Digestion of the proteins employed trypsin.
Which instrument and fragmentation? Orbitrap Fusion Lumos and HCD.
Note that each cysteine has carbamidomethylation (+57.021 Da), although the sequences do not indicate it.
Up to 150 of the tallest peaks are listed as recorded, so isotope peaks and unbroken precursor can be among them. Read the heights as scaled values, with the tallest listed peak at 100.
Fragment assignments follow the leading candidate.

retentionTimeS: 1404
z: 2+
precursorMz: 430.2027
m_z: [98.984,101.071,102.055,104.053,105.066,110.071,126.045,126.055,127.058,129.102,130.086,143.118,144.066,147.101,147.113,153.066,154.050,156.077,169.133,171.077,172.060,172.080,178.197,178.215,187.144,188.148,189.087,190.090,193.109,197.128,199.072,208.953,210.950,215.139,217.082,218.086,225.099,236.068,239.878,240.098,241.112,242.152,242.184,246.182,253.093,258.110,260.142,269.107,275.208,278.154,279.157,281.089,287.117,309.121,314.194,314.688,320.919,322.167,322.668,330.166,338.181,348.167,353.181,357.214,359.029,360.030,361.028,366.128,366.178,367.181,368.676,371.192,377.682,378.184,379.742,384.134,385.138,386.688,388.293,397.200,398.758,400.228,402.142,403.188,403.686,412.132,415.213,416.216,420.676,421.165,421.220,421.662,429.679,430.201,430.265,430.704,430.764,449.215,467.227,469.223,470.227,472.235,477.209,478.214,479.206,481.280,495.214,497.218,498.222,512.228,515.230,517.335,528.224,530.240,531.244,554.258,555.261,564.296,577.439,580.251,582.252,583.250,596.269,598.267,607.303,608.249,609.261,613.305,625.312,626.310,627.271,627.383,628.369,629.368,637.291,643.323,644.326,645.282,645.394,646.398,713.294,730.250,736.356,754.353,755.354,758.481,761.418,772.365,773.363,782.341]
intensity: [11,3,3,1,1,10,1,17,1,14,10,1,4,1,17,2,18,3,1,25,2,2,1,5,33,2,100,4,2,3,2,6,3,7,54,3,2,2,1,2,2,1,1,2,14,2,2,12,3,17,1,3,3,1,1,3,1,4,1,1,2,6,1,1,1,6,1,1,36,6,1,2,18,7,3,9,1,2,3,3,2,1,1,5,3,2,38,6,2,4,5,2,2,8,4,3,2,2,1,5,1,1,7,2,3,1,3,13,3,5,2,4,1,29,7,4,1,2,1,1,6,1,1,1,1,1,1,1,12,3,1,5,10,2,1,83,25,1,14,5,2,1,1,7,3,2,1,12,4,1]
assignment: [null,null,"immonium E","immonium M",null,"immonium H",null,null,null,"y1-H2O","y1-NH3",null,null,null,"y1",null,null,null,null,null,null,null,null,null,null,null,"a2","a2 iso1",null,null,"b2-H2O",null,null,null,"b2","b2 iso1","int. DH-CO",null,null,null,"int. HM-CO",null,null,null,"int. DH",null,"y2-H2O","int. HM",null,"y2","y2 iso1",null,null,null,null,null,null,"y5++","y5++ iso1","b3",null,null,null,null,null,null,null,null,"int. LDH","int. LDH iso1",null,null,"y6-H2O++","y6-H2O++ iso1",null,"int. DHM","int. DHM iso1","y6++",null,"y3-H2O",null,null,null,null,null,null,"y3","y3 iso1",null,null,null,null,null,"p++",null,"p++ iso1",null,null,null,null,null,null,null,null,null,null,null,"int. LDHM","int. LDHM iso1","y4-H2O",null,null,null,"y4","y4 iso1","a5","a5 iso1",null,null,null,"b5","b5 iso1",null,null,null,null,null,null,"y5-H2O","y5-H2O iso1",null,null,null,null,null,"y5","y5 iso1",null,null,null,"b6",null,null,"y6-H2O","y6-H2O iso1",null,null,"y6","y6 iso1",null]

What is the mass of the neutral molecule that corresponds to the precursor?
First m/z − 1.00728, then × 2: 858.391 Da.

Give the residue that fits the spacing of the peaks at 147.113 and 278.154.
The interval measures 131.041 and matches methionine (M), residue mass 131.040.

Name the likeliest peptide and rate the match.
SELDHMK (0.99)

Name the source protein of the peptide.
Mannose-binding protein C (MBL1, A0A5F7ZTL1), residues 118 to 124 (shared; other genes: 2).